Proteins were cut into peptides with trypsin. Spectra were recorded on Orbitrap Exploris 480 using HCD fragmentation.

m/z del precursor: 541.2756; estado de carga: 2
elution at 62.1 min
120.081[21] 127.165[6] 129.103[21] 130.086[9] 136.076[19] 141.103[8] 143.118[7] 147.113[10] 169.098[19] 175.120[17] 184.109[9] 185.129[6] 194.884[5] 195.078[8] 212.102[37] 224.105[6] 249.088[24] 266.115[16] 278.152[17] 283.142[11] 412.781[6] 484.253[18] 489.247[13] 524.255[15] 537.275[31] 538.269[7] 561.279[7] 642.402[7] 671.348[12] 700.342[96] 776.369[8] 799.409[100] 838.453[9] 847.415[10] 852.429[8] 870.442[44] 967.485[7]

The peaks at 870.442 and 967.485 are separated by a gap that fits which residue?
It works out to 97.043, which fits proline (P) (residue mass 97.053).

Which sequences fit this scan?
NPAVYNFTR
Assignment confidence: 0.99
Other possibilities: nothing close

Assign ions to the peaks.
y_6	799.409
y_5	700.342
y_7	870.442
b_2	212.102
y_4	537.275
imm(F)	120.081
imm(Y)	136.076
int. PA	169.098
y_8^2+	484.253
y_1	175.120
b_3-17	266.115
b_3	283.142
a_2	184.109
b_2-17	195.078
y_7-18	852.429
int. PA-28	141.103
y_8	967.485

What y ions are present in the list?
y1, y4, y5, y6, y7 and y8.